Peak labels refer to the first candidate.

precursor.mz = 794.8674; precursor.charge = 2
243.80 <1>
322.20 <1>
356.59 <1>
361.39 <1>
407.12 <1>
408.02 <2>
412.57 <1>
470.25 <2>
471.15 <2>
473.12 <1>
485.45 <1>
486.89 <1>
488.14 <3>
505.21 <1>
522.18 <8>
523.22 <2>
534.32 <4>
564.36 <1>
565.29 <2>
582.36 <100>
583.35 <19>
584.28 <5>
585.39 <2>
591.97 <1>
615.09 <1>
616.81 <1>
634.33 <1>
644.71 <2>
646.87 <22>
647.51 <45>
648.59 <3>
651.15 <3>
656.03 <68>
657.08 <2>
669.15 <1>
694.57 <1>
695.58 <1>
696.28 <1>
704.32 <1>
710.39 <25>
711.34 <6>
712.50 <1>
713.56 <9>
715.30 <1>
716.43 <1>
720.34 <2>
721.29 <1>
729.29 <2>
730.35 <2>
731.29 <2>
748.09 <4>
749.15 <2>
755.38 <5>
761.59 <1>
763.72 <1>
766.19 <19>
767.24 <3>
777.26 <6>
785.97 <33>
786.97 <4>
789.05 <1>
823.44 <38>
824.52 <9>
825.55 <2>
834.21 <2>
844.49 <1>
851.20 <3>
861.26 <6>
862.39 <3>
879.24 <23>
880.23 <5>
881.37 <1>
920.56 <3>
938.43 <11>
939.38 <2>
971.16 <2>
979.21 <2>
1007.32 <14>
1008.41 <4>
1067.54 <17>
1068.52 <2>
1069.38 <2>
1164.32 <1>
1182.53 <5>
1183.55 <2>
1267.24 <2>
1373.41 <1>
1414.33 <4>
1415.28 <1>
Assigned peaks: 522.18: b4; 523.22: b4 iso1; 534.32: y8(2+); 582.36: y4; 583.35: y4 iso1; 646.87: y10-18(2+); 651.15: b5; 656.03: y10(2+); 710.39: y5; 711.34: y5 iso1; 713.56: y11(2+); 748.09: b6-18; 766.19: b6; 767.24: b6 iso1; 785.97: parent-18(2+); 823.44: y6; 824.52: y6 iso1; 851.20: a7; 861.26: b7-18; 879.24: b7; 880.23: b7 iso1; 920.56: y7-18; 938.43: y7; 939.38: y7 iso1; 1007.32: b8; 1008.41: b8 iso1; 1067.54: y8; 1068.52: y8 iso1; 1182.53: y9; 1183.55: y9 iso1
Possible identities:
1) YDQDEDLKPYFR [high]
Modified residues: none
Precursor error: -0.2 ppm
Cleavages seen: 8 of 11
Protein: DUF3160 domain-containing protein (SAMN02745229_03167, A0A1M6BJ46)
Location: 276-287
Protein's organism: Butyrivibrio fibrisolvens
Observed mass: 1587.720 Da
Peptide ends: one end was not made by the enzyme

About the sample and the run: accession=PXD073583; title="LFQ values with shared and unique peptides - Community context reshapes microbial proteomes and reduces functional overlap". Cell pellets sonicated, proteins separated by SDS-PAGE with in-gel digestion, or S-Trap plus basic pH reversed-phase fractionation for pairwise pellets; supernatants enriched with StrataClean beads then gel. C18 nanoLC, CID data-dependent MS/MS on LTQ Orbitrap, Velos Pro or Elite. Experimental condition: medium: YCFA medium. Digested with trypsin. Fragmented by CID. Fragment m/z values are accurate only to about 0.5.